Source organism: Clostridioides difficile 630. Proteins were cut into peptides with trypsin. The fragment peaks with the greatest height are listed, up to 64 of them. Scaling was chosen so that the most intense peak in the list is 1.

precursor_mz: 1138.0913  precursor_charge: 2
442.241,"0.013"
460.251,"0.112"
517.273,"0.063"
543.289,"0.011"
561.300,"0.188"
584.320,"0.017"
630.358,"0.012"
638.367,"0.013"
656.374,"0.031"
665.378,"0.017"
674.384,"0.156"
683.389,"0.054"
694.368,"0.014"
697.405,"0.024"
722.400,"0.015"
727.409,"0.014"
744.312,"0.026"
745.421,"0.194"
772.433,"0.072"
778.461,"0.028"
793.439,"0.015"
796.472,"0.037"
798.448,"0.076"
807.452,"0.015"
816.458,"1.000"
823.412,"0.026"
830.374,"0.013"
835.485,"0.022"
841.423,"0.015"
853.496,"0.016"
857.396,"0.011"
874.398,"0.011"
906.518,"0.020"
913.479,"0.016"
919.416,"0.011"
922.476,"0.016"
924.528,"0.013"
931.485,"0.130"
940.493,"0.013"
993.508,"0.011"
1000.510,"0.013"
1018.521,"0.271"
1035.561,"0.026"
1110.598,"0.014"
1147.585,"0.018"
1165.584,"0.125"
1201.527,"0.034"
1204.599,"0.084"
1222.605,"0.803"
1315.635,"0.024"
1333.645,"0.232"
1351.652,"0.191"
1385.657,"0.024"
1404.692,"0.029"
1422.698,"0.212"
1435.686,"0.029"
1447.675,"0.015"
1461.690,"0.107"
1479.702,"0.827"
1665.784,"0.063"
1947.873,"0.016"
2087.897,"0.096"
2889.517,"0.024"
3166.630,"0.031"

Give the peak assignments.
460.251 y4
561.300 y5 +T
674.384 y6 +L
745.421 y7 +A
816.458 y8 +A
931.485 y9 +D
1018.521 y10 +S
1165.584 y11 +F
1222.605 y12 +G
1351.652 y13 +E
1422.698 y14 +A
1479.702 y15 +G
1665.784 y16 +W
796.472 b8
853.496 b9 +G
924.528 b10 +A
1110.598 b12 +EG
442.241 y4-18
543.289 y5-18
656.374 y6-18
727.409 y7-18
798.448 y8-18
913.479 y9-18
1000.510 y10-18
1147.585 y11-18
1204.599 y12-18
1333.645 y13-18
1404.692 y14-18
1461.690 y15-18
778.461 b8-18
835.485 b9-18
906.518 b10-18
1035.561 b11-18

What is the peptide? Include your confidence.
VIVAIGGWGAEGFSDAALTPTSR (high)

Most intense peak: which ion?
The ion y8 accounts for m/z 816.458: the last 8 residues (AALTPTSR), charge 1+.

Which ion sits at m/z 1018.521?
m/z 1018.521 is assigned as y10, that is, the last 10 residues (SDAALTPTSR), charge 1+.

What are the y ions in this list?
y4, y5, y6, y7, y8, y9, y10, y11, y12, y13, y14, y15 and y16.